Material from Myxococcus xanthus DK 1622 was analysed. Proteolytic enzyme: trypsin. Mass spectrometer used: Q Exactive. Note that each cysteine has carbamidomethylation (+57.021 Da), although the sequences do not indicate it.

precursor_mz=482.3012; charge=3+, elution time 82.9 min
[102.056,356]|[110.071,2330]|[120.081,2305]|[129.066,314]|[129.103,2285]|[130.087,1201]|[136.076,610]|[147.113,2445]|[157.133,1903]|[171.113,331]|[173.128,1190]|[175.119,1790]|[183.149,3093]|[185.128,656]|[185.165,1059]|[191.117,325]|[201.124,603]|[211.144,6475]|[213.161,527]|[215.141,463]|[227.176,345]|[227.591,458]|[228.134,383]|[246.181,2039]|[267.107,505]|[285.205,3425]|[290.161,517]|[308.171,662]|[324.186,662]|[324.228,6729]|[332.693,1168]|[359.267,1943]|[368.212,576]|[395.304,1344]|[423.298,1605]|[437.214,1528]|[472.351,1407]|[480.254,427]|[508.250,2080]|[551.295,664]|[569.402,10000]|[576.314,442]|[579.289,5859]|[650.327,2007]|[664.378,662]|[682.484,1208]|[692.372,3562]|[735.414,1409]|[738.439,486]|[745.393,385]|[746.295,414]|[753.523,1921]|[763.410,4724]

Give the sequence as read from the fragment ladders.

The precursor at m/z 482.3012, charge 3+, has a neutral mass of 1443.882 Da.

y ions: C-terminus first, starting mass water plus a proton (19.018):
y1 147.113: +128.095 = K
y2 246.181: +99.068 = V
y3 359.267: +113.086 = L/I
y4 472.351: +113.084 = L/I
y5 569.402: +97.051 = P
y6 682.484: +113.082 = L/I
y7 753.523: +71.039 = A
Whole peptide (MH+) minus the last y ion: 691.37 = an unassigned stretch

Reading the b ions from the N-terminus, with a proton (1.007) as the start:
b2 171.113: +170.106 = tentatively A + V, or G + L/I, order unknown
b3 308.171: +137.058 = H
b4 437.214: +129.043 = E
b5 508.250: +71.036 = A
b6 579.289: +71.039 = A
b7 692.372: +113.083 = L/I
b8 763.410: +71.038 = A

The steps fix [gap 170.106]HEAALALPLLVK, where a mass stands for residues that they leave open. Each L may be isoleucine.

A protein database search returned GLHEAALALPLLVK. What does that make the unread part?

Gap 170.106 -> GL (170.106)
Calculated mass 1443.881 Da; observed 1443.882 Da.

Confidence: almost certain
Peak labels: 102.056 E immonium; 110.071 H immonium; 129.103 y1-H2O; 130.087 y1-NH3; 147.113 y1; 157.133 internal AL-CO; 171.113 b2; 183.149 internal LP-CO; 185.128 internal AL; 185.165 internal LV-CO; 211.144 internal LP; 213.161 internal LV; 227.176 internal LL; 246.181 y2; 267.107 internal HE; 285.205 y5^2; 290.161 b3-H2O; 308.171 b3; 324.228 internal LPL; 359.267 y3; 423.298 internal PLLV; 437.214 b4; 472.351 y4; 480.254 a5; 508.250 b5; 551.295 a6; 569.402 y5; 579.289 b6; 664.378 a7; 682.484 y6; 692.372 b7; 735.414 a8; 745.393 b8-H2O; 753.523 y7; 763.410 b8